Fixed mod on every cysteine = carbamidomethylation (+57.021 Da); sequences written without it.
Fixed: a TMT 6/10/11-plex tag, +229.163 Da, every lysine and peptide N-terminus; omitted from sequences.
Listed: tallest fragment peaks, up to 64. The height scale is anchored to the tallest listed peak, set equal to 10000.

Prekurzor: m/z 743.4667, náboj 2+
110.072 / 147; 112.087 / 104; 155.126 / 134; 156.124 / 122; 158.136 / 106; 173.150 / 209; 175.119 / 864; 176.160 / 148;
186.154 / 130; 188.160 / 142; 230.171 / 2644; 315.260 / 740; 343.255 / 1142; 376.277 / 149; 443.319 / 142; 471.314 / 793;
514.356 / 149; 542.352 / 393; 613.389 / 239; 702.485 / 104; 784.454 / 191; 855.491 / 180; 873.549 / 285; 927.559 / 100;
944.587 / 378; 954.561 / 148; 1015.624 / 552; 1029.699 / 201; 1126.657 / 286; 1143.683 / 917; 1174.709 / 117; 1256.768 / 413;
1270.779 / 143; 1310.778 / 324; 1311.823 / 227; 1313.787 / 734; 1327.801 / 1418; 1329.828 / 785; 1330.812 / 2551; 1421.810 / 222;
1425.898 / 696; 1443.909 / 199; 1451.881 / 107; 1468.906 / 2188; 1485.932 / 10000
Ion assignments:
ion	m/z
precursor	1485.932
tag ion	230.171
b1	343.255
y9	1143.683
y1	175.119
b2	471.314
a1	315.260
y8	1015.624
b3	542.352
y7	944.587
y9-NH3	1126.657
y6	873.549
b4	613.389
b9	1311.823
b6	784.454
b7	855.491
a3	514.356
b8	954.561
a2	443.319
imm R-NH3	112.087
y4	702.485
y7-NH3	927.559
Peptide candidates:
1. LQAAGNAVKR [0.99]
Formula: C59[13C]8H118N18[15N]2O17
Mass error: -0.3 ppm
Matched intensity: 64%
Cleavages seen: 8 of 9

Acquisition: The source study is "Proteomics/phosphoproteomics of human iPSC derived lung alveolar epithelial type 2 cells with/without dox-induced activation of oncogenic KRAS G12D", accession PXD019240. The sample comes from Homo sapiens. Recorded for this sample: strain: iPSC line with NKX2-1 GFP and SFTPC tdTomato reporters; material: iPSC-derived alveolar epithelial type 2 cells; genotype: doxycycline-inducible KRAS G12D in AAVS1; extract: whole proteome; tmt mix: doxycycline vs vehicle. For digestion, trypsin was used. Acquired on Q Exactive HF-X. The software merged each recognised isotope cluster into one peak at charge 1.